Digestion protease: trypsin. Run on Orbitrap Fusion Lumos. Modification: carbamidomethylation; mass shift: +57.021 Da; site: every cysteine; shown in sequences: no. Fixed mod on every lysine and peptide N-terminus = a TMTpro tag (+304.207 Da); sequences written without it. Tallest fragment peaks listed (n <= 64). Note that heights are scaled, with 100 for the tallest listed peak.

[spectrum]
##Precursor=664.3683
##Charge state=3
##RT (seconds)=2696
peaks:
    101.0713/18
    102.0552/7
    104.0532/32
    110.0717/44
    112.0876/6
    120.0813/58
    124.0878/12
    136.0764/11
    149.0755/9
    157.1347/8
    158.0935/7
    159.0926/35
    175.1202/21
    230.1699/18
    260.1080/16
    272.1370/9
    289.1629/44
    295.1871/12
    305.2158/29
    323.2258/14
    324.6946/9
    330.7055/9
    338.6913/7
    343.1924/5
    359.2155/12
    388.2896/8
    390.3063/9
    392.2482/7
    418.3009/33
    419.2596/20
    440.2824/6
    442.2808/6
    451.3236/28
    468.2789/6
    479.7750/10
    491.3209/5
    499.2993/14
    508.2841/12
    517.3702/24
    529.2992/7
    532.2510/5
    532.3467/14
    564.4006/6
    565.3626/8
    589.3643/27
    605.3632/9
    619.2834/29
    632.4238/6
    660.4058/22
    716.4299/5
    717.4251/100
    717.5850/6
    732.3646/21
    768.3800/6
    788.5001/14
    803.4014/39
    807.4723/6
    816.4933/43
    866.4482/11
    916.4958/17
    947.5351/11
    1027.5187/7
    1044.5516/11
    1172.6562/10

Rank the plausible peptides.
NIGAGVMQIAISQDNR [probable]

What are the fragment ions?
717.4251 b5; 289.1629 y2; 816.4933 b6; 803.4014 y7; 104.0532 imm M; 619.2834 y5; 305.2158 tag ion; 589.3643 b3; 660.4058 b4; 732.3646 y6; 175.1202 y1; 419.2596 b1; 101.0713 imm Q; 916.4958 y8; 260.1080 MQ internal; 788.5001 a6; 532.3467 b2; 947.5351 b7; 1044.5516 y9; 272.1370 y2-NH3; 1027.5187 y9-NH3; 158.0935 y1-NH3; 112.0876 imm R-NH3; 532.2510 y4

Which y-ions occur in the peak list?
y1, y2, y4, y5, y6, y7, y8 and y9.

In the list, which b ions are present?
b1, b2, b3, b4, b5, b6 and b7.

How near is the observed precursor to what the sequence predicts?
The m/z should be 664.3603 in theory, so the error is +12.1 ppm.